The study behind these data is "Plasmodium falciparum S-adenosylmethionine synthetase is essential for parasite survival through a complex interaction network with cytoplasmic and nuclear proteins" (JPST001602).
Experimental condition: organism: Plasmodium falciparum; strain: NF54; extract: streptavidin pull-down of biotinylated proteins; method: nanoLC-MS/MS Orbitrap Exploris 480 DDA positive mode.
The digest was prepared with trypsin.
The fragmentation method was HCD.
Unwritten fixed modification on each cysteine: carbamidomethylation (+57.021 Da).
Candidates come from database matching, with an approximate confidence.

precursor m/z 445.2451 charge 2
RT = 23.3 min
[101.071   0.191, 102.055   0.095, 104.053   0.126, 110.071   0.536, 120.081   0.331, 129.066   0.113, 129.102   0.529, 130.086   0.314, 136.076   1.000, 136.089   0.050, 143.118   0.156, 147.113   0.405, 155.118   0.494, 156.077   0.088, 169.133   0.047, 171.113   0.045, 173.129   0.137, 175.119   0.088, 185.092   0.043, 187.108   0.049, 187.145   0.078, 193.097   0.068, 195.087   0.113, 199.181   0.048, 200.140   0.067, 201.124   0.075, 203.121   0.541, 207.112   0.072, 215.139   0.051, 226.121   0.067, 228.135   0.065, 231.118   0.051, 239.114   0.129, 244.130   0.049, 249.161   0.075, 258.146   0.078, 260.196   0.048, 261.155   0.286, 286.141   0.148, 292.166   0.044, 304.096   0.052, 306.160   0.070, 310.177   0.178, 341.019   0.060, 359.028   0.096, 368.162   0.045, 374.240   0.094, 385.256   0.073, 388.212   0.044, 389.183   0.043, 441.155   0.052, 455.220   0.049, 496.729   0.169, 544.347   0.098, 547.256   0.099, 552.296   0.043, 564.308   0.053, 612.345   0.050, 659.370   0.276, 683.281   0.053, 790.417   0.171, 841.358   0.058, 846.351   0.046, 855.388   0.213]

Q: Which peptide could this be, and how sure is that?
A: VMDGLINK
Confidence: very high, 99%

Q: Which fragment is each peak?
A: a(2)+ 203.12, y(1)-H2O+ 129.10, y(1)+ 147.11, y(1)-NH3+ 130.09, y(2)+ 261.16, y(6)+ 659.37, y(7)+ 790.42, int(DGL) 286.14, immonium M 104.05, y(5)+ 544.35, y(3)+ 374.24, int(MDG) 304.10, b(2)+ 231.12, y(2)-NH3+ 244.13